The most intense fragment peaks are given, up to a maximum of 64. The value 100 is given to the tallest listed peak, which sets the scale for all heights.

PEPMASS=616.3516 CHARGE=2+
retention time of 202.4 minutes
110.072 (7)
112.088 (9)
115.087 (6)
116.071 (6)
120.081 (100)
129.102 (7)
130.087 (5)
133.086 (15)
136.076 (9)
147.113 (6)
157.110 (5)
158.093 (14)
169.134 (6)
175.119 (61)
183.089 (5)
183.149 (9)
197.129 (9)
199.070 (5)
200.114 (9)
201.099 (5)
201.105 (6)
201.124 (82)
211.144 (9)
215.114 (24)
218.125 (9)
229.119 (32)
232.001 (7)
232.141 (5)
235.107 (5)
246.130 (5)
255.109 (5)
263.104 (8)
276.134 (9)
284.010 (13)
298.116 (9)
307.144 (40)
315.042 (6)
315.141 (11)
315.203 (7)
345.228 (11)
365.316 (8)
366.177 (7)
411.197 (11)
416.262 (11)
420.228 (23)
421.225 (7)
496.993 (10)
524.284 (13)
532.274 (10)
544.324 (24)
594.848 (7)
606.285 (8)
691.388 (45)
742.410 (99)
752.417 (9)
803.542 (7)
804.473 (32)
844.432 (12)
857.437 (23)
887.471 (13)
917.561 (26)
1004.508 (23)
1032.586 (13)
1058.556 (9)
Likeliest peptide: [Carbamyl]-RDLLFQALGR
Confidence: 0.99
Modifications: carbamylation on the N-terminus; Chemical formula: C54H90N18O15; Error: +4.3 ppm; Explained intensity: 54%
Matched peaks:
- Imm-R-17, 112.088
- Imm-F, 120.081
- y1-18, 157.110
- y1-17, 158.093
- y1, 175.119
- b1, 200.114
- int DL-28, 201.124
- y2-17, 215.114
- int DL, 229.119
- y2, 232.141
- int FQ, 276.134
- b2-17, 298.116
- b2, 315.141
- y3, 345.228
- b3-17, 411.197
- y4, 416.262
- b4-17, 524.284
- y5, 544.324
- y6, 691.388
- y7, 804.473
- b7, 887.471
- y8, 917.561
- y9, 1032.586

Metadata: Sample species: Homo sapiens. Sample conditions: strain: HEK293T; material: cells; method: Q Exactive, data-dependent MS/MS. The digesting enzyme was trypsin. Acquired with HCD fragmentation.